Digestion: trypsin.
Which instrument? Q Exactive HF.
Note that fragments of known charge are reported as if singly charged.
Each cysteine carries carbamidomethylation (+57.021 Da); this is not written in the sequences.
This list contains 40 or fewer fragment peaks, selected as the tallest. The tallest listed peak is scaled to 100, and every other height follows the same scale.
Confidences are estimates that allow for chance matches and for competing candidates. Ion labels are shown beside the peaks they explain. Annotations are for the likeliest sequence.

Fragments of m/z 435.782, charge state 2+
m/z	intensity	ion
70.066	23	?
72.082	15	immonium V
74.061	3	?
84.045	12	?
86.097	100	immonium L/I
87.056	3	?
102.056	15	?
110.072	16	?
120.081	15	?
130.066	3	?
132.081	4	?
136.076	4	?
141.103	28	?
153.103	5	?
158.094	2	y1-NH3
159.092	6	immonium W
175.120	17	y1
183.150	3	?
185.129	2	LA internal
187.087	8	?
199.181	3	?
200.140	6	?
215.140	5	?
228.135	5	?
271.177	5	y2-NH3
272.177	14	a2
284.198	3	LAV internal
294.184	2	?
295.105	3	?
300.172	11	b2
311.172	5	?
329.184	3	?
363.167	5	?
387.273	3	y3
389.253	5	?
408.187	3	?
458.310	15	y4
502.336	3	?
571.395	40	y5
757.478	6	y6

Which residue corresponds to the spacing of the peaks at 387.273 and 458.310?
That is a gap of 71.037, so it matches alanine (A) (residue mass 71.037).

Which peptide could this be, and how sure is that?
LWLAVLR
Assignment confidence: firm, 99%

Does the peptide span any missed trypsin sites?
No missed sites.

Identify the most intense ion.
m/z 86.097, ion immonium L/I, the immonium ion of leucine or isoleucine.

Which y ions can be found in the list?
y1, y3, y4, y5 and y6.

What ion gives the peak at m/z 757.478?
The peak at m/z 757.478 is y6: the last 6 residues (WLAVLR), charge 1+.